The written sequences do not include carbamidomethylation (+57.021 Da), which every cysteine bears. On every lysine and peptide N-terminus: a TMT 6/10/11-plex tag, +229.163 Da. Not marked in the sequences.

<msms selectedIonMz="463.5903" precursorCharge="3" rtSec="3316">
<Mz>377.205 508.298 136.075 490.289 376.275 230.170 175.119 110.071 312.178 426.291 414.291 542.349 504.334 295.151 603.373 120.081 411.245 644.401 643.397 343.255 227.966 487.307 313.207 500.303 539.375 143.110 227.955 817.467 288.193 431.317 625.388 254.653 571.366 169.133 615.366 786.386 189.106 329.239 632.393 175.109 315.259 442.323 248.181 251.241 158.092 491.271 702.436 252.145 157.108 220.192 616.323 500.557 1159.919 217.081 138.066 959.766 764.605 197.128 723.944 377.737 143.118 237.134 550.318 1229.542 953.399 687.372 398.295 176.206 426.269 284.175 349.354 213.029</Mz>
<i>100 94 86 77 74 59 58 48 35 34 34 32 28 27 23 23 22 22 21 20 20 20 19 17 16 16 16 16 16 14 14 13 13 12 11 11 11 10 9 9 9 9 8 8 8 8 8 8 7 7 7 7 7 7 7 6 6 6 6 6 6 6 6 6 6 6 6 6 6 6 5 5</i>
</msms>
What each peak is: 175.119 [y1], 312.178 [y2], 411.245 [y3], 508.298 [y4], 254.653 [y4++], 786.386 [y6], 377.205 [b1], 490.289 [b2], 603.373 [b3], 157.108 [y1-H2O], 158.092 [y1-NH3], 295.151 [y2-NH3], 491.271 [y4-NH3], 426.291 [b2-CH4SO], 539.375 [b3-CH4SO], 702.436 [b4-CH4SO], 817.467 [b5-CH4SO], 169.133 [int. PV-CO], 197.128 [int. PV], 237.134 [int. VH], 110.071 [imm(H)], 136.075 [imm(Y)], 230.170 [cleaved tag]
Peptide matches:
1. M[+15.9949]LIYDPVHR [99%]
PTMs: oxidation on M1 | Chemical formula: C60[13C]4H102N15[15N]O16S | Calculated monoisotopic mass: 1387.7485 Da | Mass error: +0.4 ppm | Share of listed intensity explained: 55% | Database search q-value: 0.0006 | Organism: Drosophila melanogaster

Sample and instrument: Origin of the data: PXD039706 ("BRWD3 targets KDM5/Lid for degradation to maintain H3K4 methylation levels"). Biological source: Drosophila melanogaster. The sample: material: embryos; time: 18-24 h after egg laying; extract: anti-HA immunoprecipitation; mixed conditions: BRWD3-HA IP and Oregon-R control IP, 3 replicates each. Enzyme: trypsin. The measurements used Orbitrap Fusion as the mass spectrometer and HCD for fragmentation.